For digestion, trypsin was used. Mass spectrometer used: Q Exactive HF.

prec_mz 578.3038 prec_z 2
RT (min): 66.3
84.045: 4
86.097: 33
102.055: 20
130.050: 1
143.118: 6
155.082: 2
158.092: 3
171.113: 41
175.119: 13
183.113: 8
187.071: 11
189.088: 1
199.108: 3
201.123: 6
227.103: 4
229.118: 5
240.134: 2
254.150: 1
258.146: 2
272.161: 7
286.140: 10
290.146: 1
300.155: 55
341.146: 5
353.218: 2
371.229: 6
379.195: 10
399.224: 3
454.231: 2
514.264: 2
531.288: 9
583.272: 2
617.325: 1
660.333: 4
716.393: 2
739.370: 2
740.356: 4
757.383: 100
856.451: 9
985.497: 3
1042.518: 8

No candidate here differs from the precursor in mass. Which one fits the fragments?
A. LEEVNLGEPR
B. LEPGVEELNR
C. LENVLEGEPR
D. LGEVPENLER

The answer is D.

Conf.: secure
Peak identities: 84.045 imm. E-H2O; 86.097 imm. L/I; 102.055 imm. E; 143.118 a2+; 158.092 y1-NH3+; 171.113 b2+; 175.119 y1+; 187.071 internal GE; 199.108 internal PE-CO; 201.123 internal EV-CO; 227.103 internal PE; 229.118 internal EV; 272.161 a3+; 286.140 internal GEV; 300.155 b3+; 341.146 internal PEN; 371.229 a4+; 379.195 y6++; 399.224 b4+; 454.231 internal PENL; 514.264 y4-NH3+; 531.288 y4+; 583.272 internal PENLE; 660.333 y5+; 740.356 y6-NH3+; 757.383 y6+; 856.451 y7+; 985.497 y8+; 1042.518 y9+